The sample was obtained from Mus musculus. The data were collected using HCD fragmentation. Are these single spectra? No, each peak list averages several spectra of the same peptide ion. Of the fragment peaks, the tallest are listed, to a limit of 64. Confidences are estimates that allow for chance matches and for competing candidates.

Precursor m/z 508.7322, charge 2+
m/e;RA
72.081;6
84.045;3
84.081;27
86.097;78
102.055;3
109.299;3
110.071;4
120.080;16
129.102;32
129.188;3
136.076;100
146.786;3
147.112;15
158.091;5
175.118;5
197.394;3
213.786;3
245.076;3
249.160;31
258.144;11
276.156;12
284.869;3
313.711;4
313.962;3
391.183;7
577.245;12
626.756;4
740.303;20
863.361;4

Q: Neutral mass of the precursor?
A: Evaluating 2 × (m/z − 1.00728) gives 1015.450 Da.

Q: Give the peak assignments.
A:
- y1 +K, 147.11
- y2 +E, 276.16
- y3 +D, 391.18
- y5 +GE, 577.25
- y6 +Y, 740.30
- y1-H2O, 129.10
- y2-H2O, 258.14
- a2, 249.16
- int ED, 245.08
- imm. E-H2O, 84.05
- imm. K-NH3, 84.08
- imm. L/I, 86.10
- imm. E, 102.06
- imm. Y, 136.08

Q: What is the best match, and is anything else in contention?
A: LYYGEDEK
Confidence: 0.99
Close rivals: none found

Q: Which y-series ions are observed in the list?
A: y1, y2, y3, y5 and y6.